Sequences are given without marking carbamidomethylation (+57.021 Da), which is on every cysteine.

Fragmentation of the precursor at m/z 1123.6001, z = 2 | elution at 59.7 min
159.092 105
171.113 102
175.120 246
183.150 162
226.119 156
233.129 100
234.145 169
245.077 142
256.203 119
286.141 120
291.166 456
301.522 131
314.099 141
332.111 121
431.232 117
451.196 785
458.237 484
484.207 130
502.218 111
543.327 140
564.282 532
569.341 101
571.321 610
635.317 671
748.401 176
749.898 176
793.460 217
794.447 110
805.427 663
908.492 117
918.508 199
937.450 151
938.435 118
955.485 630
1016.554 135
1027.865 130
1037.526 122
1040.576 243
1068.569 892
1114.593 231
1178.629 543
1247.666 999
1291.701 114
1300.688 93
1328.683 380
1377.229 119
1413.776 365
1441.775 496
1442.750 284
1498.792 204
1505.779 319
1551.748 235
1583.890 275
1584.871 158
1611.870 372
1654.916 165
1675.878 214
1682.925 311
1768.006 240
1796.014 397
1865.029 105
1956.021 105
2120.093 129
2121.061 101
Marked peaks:
234.145  y2 +SK
291.166  y3 +G
451.196  y4 +C
564.282  y5 +L
635.317  y6 +A
748.401  y7 +I
805.427  y8 +G
918.508  y9 +I
1178.629  y11 +PY
1291.701  y12 +L
1675.878  y16
458.237  b4
571.321  b5 +I
955.485  b9
1068.569  b10 +L
1328.683  b12 +PY
1441.775  b13 +I
1498.792  b14 +G
749.898  b14 2+
1611.870  b15 +I
1682.925  b16 +A
1796.014  b17 +L
1956.021  b18 +C
543.327  a5
1040.576  a10
1300.688  a12
1413.776  a13
1583.890  a15
1654.916  a16
1768.006  a17
1114.593  precursor-H2O 2+
171.113  int IG
431.232  int PYIG
Match: RTAEIPTGELPYIGIALCGSK, probability 99%
Mods: only the fixed ones; Molecular formula: C99H164N26O31S; Calculated monoisotopic mass: 2245.1777 Da; Precursor error: +3.6 ppm; Backbone bonds with an ion: 12 of 20; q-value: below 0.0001

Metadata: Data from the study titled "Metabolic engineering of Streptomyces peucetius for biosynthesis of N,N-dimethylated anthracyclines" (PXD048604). Species sampled: Streptomyces peucetius subsp. caesius. Digest: trypsin. Fragmentation: HCD; instrument: Q Exactive HF.